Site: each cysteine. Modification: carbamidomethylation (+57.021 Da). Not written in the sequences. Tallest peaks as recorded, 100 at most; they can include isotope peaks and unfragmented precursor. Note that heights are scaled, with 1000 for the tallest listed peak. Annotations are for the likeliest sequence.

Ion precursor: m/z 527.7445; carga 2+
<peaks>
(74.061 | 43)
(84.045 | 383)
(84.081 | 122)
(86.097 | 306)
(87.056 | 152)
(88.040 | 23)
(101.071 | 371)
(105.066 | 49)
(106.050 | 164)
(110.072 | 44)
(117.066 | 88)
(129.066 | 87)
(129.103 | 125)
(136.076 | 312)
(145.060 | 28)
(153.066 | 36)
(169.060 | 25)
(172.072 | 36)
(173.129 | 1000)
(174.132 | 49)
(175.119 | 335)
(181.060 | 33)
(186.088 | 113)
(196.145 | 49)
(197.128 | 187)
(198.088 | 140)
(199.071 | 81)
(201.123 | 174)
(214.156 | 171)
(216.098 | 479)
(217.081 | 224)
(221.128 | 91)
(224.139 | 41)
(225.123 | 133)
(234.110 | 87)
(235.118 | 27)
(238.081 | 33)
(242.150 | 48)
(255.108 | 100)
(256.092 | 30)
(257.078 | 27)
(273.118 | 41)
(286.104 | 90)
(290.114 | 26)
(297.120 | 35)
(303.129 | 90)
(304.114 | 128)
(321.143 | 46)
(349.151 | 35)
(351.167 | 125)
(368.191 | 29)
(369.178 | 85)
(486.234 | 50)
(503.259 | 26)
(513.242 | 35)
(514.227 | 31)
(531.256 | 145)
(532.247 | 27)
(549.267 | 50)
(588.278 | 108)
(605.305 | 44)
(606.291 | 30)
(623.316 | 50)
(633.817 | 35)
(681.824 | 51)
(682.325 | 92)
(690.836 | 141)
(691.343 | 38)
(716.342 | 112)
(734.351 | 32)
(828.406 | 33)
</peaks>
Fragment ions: 106.050 (y1 +S), 234.110 (y2 +Q), 321.143 (y3 +S), 242.150 (b2 +QL), 549.267 (b5 +GSY), 606.291 (b6 +G), 734.351 (b7 +Q), 88.040 (y1-H2O), 216.098 (y2-H2O), 217.081 (y2-NH3), 303.129 (y3-H2O), 304.114 (y3-NH3), 224.139 (b2-H2O), 225.123 (b2-NH3), 368.191 (b4-H2O), 369.178 (b4-NH3), 531.256 (b5-H2O), 532.247 (b5-NH3), 588.278 (b6-H2O), 716.342 (b7-H2O), 101.071 (a1), 214.156 (a2), 117.066 (int(GS-CO)), 145.060 (int(GS)), 186.088 (int(GQ)), 255.108 (int(GQS-H2O)), 273.118 (int(GQS)), 349.151 (int(YGQ)), 84.045 (imm Q-NH3), 86.097 (imm L/I), 136.076 (imm Y)
Suggested sequence: QLGSYGQSQS
Confidence in the match: 0.99
Mods: none
Backbone bonds with an ion: 6 of 9
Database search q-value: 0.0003
Observed mass: 1053.474 Da
Stretches of unproven order: Q1-L2, G3-Y5

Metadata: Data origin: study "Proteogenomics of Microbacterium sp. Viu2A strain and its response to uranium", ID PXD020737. Sample source (organism): Microbacterium sp. The sample: strain: Viu2A. The digest was prepared with trypsin. Which instrument? Q Exactive HF.